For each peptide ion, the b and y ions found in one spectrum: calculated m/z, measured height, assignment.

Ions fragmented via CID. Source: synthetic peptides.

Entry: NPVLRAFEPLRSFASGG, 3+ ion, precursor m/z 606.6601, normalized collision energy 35
212.103/4.00 b2
220.093/4.00 y3
291.130/2.00 y4
311.171/13.00 b3
326.200/1.00 b6(2+)
399.735/4.00 b7(2+)
424.255/8.00 b4
446.238/25.00 y9(2+)
464.256/18.99 b8(2+)
510.759/7.00 y10(2+)
512.782/4.00 b9(2+)
525.230/12.00 y6
569.324/32.01 b10(2+)
580.357/10.00 b5
584.293/2.00 y11(2+)
647.375/6.00 b11(2+)
651.394/2.00 b6
681.331/7.00 y7
690.891/2.00 b12(2+)
697.862/77.98 y13(2+)
754.404/100.00 y14(2+)
764.425/9.00 b13(2+)
794.416/3.00 y8
798.462/4.00 b7
799.944/42.99 b14(2+)
803.939/35.01 y15(2+)
843.460/47.00 b15(2+)
852.465/4.00 y16(2+)
871.970/9.00 b16(2+)
891.468/18.99 y9
927.505/8.00 b8
1020.511/2.00 y10

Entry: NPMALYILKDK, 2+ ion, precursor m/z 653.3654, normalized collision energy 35
212.103/4.60 b2
262.140/13.79 y2
308.705/1.15 y5(2+)
343.143/12.65 b3
390.235/17.24 y3
414.181/19.54 b4
482.297/2.30 y8(2+)
503.319/18.40 y4
522.799/3.45 b9(2+)
527.265/13.79 b5
547.818/47.12 y9(2+)
580.313/5.75 b10(2+)
596.344/100.00 y10(2+)
616.403/21.84 y5
690.328/12.65 b6
779.466/50.59 y6
803.412/22.99 b7
892.550/56.30 y7
916.496/18.40 b8
963.587/67.82 y8
1044.591/3.45 b9
1094.628/14.94 y9
1159.618/16.09 b10
1191.681/2.30 y10

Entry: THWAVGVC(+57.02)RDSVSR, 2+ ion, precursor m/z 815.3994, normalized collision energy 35
239.114/7.00 b2
262.151/2.00 y2
361.219/3.00 y3
376.198/3.00 b7(2+)
425.193/20.00 b3
448.251/75.00 y4
456.213/2.00 b8(2+)
489.743/1.00 y8(2+)
496.230/15.00 b4
518.254/1.00 y9(2+)
563.278/12.00 y5
567.788/5.00 y10(2+)
595.299/10.00 b5
603.306/9.00 y11(2+)
635.293/3.00 b11(2+)
652.320/6.00 b6
684.828/4.00 b12(2+)
696.346/25.00 y12(2+)
719.379/4.00 y6
728.344/6.00 b13(2+)
751.389/18.99 b7
764.875/10.00 y13(2+)
879.410/4.00 y7
911.419/2.00 b8
978.479/4.00 y8
1035.500/6.00 y9
1067.520/5.00 b9
1134.568/3.00 y10
1182.547/100.00 b10
1205.606/2.00 y11
1269.579/2.00 b11
1368.648/4.00 b12
1391.685/1.00 y12
1455.680/8.00 b13

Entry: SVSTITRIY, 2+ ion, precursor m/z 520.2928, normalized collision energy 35
187.108/22.00 b2
274.140/5.00 b3
375.187/3.00 b4
383.727/3.00 y6(2+)
427.243/11.00 y7(2+)
451.266/13.00 y3
476.777/2.00 y8(2+)
488.271/37.01 b5
552.314/73.00 y4
589.319/5.00 b6
665.398/16.00 y5
766.446/13.00 y6
853.478/100.00 y7